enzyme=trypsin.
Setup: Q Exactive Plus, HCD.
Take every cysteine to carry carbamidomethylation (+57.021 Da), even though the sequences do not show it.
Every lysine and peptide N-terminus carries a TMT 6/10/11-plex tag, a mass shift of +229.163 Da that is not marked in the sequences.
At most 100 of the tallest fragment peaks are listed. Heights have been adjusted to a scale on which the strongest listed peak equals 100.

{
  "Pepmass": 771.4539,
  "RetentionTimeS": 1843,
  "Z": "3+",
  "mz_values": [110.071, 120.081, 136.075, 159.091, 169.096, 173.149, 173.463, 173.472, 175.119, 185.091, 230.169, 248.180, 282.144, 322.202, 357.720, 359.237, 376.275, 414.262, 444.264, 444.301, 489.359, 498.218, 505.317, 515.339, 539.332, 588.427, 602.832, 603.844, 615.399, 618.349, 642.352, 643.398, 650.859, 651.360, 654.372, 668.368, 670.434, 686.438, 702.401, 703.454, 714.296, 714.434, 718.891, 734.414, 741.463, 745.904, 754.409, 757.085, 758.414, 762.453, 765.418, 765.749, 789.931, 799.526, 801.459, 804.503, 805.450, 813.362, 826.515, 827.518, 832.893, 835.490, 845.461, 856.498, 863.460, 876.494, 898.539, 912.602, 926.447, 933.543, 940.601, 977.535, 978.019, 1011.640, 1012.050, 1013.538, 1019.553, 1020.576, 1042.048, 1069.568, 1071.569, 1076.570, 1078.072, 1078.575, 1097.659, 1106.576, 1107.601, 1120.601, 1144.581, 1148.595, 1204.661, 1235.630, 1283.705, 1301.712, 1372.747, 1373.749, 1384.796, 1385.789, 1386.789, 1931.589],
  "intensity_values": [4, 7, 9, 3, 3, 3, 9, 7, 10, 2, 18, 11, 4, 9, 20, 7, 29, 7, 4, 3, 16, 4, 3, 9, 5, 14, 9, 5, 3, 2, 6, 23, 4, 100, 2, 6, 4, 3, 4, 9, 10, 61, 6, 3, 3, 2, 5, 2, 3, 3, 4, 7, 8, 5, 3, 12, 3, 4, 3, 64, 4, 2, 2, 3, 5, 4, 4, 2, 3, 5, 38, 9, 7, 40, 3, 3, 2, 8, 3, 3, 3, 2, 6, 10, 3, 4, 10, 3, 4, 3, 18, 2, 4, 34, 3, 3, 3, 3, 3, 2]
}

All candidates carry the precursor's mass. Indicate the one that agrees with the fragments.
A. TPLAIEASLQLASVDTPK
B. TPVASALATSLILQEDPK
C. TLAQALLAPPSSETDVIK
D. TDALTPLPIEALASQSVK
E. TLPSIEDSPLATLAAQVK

C
A count of matched b and y ions gives 1 for A, 2 for B, 20 for C, 2 for D and 3 for E.

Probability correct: 99%
Fragment matches:
* 651.360 = y10^2+
* 827.518 = b6
* 714.434 = b5
* 1011.640 = b8
* 940.601 = b7
* 1301.712 = y10
* 376.275 = y1
* 643.398 = b4
* 230.169 = intact tag
* 1204.661 = y9
* 489.359 = y2
* 588.427 = y3
* 804.503 = y5
* 1107.601 = y8
* 602.832 = y9^2+
* 515.339 = b3
* 703.454 = y4
* 1020.576 = y7
* 642.352 = y10-H2O^2+
* 799.526 = a6
* 933.543 = y6
* 498.218 = internal PPSSE
* 282.144 = internal PPS
* 1283.705 = y10-H2O
* 444.301 = b2
* 734.414 = y12-H2O^2+
* 686.438 = a5
* 1373.749 = y11 iso1
* 615.399 = a4
* 1372.747 = y11
* 169.096 = internal AP
* 912.602 = a7
* 185.091 = internal PS